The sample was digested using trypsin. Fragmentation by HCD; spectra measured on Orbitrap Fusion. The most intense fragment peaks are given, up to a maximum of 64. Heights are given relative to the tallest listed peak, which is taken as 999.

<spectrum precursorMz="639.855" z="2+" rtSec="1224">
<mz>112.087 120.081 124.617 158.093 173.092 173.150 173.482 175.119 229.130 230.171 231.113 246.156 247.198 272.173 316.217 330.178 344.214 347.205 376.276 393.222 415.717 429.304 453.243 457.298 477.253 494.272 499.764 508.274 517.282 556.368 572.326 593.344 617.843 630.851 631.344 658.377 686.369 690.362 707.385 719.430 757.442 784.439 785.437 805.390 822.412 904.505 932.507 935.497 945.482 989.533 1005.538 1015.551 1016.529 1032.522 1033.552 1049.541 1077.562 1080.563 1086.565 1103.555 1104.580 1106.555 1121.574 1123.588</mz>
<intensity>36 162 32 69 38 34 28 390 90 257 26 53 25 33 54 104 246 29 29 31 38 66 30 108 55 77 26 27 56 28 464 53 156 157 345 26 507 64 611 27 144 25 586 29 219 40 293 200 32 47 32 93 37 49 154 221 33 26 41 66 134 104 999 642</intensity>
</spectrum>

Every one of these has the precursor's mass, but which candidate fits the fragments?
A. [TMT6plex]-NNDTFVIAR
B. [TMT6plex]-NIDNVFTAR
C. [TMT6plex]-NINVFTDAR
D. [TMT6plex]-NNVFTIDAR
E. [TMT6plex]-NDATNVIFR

B: [TMT6plex]-NIDNVFTAR. b and y ions with a match: 6 for A, 15 for B, 8 for C, 6 for D and 4 for E.

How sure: 99%
Ion assignments: 112.09 [R-NH3 immonium]; 120.08 [F immonium]; 158.09 [y1-NH3]; 173.09 [internal TA]; 175.12 [y1]; 229.13 [y2-NH3]; 230.17 [cleaved tag]; 246.16 [y2]; 316.22 [a1]; 330.18 [y3-NH3]; 344.21 [b1]; 347.21 [y3]; 429.30 [a2]; 457.30 [b2]; 494.27 [y4]; 572.33 [b3]; 593.34 [y5]; 630.85 [precursor-H2O^2+]; 631.34 [precursor-NH3^2+]; 658.38 [a4]; 686.37 [b4]; 690.36 [y6-NH3]; 707.39 [y6]; 757.44 [a5]; 785.44 [b5]; 805.39 [y7-NH3]; 822.41 [y7]; 904.51 [a6]; 932.51 [b6]; 935.50 [y8]; 1015.55 [b7-H2O]; 1016.53 [b7-NH3]; 1033.55 [b7]